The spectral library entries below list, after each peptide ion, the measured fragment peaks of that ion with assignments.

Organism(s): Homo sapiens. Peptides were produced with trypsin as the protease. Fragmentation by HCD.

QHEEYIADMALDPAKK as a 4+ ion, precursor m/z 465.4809
129.102 Th, 270 y1-H2O;
136.076 Th, 380 Imm-Y;
141.066 Th, 91;
157.134 Th, 93;
171.076 Th, 163;
175.090 Th, 81;
187.071 Th, 100 int AD;
203.121 Th, 93;
219.080 Th, 237 int DM-CO;
221.103 Th, 83;
247.075 Th, 178 int DM;
248.114 Th, 169 b2-H2O;
249.097 Th, 241 b2-NH3;
266.126 Th, 85 b2;
275.208 Th, 139 y2;
297.192 Th, 231 int PAK;
300.155 Th, 94 int IAD;
318.112 Th, 222 int ADM;
378.139 Th, 183 b3-NH3;
389.149 Th, 80 int ADMA;
395.167 Th, 86 b3;
437.247 Th, 140 y8^2;
443.297 Th, 999 y4;
494.761 Th, 86 y9^2;
506.200 Th, 199 b4-H2O;
507.184 Th, 396 b4-NH3;
524.211 Th, 201 b4;
530.280 Th, 125 y10^2;
558.324 Th, 248 y5;
641.267 Th, 74;
642.255 Th, 98;
650.362 Th, 89;
659.279 Th, 92 a5;
669.262 Th, 218 b5-H2O;
670.251 Th, 290 b5-NH3;
671.408 Th, 345 y6;
687.273 Th, 502 b5;
742.446 Th, 426 y7;
800.358 Th, 99 b6;
873.484 Th, 93 y8
Chance of being right: 99%

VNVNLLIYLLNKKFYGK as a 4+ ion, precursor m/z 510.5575
120.081 Th, 161 Imm-F;
129.102 Th, 500 y1-H2O;
136.076 Th, 999 Imm-Y;
147.112 Th, 161 y1;
169.097 Th, 232;
186.123 Th, 517 a2;
197.092 Th, 223 b2-NH3;
199.180 Th, 246 int LL-CO;
200.139 Th, 155 int NL-CO;
204.134 Th, 329 y2;
214.118 Th, 816 b2;
227.175 Th, 165 int LL;
228.134 Th, 225 int NL;
249.159 Th, 772 int IY-CO;
277.154 Th, 659 int IY;
327.202 Th, 254 int VNL;
341.217 Th, 212 int NLL;
367.197 Th, 184 y3;
390.238 Th, 149 int LIY;
427.230 Th, 257 b4;
441.245 Th, 330 int NVNL;
443.254 Th, 139;
495.291 Th, 152;
499.296 Th, 396 y8^2;
512.316 Th, 155 a5;
514.266 Th, 181 y4;
523.289 Th, 268 b5-NH3;
540.312 Th, 545 b5;
555.838 Th, 555 y9^2;
637.367 Th, 776 y10^2;
637.870 Th, 784 y10^2 13C;
642.368 Th, 245 y5;
653.393 Th, 253 b6;
693.907 Th, 552 y11^2;
750.450 Th, 204 y12^2;
770.451 Th, 160 y6;
864.512 Th, 151;
884.493 Th, 289 y7;
997.570 Th, 262 y8;
1110.635 Th, 159
Chance of being right: 99%